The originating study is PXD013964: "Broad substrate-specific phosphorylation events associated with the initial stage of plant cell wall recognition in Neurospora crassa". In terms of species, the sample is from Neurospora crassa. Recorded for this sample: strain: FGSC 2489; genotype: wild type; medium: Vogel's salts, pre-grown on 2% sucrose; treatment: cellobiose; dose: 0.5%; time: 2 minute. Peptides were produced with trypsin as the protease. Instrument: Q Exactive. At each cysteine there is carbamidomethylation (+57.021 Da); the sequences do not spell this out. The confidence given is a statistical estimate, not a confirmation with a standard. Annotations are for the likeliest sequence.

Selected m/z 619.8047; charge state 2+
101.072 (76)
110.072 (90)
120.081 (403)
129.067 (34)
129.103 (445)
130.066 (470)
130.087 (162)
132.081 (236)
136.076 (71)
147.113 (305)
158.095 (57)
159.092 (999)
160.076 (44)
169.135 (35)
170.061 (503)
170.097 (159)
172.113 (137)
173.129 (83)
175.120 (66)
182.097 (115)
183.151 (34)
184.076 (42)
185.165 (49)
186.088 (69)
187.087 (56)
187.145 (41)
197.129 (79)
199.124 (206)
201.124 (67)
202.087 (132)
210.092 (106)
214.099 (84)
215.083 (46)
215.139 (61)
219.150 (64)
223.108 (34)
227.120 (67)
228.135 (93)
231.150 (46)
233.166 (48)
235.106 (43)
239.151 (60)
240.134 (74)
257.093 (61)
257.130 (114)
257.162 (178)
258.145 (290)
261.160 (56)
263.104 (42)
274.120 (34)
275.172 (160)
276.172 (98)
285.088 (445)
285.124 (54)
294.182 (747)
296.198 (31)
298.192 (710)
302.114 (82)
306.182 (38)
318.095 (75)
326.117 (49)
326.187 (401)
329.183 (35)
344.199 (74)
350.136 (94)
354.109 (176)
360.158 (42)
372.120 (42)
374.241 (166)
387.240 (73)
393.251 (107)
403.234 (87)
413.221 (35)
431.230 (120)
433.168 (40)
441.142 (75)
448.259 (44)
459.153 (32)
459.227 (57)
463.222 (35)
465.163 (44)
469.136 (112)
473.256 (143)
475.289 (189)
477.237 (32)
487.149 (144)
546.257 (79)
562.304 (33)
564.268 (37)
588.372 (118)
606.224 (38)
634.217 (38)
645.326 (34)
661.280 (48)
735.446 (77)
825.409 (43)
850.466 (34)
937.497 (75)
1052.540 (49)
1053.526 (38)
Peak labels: 147.11 = y1, 275.17 = y2, 374.24 = y3, 475.29 = y4, 588.37 = y5, 735.45 = y6, 850.47 = y7, 937.50 = y8, 302.11 = b2, 129.10 = y1-H2O, 130.09 = y1-NH3, 257.16 = y2-H2O, 258.15 = y2-NH3, 274.12 = a2, 318.10 = DSD internal, 329.18 = TVQ internal, 350.14 = SDF internal, 463.22 = SDFL internal, 465.16 = DSDF internal, 477.24 = DFLT internal, 101.07 = Imm-Q, 120.08 = Imm-F, 159.09 = Imm-W
Match: WDSDFLTVQK (confident)
Mods: none
Elemental formula: C57H83N13O18
Theoretical neutral mass: 1237.5979 Da
Error: -2.5 ppm
Share of listed intensity explained: 33%
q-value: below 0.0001
Neutral mass: 1237.595 Da
Order taken from the database: W1-D2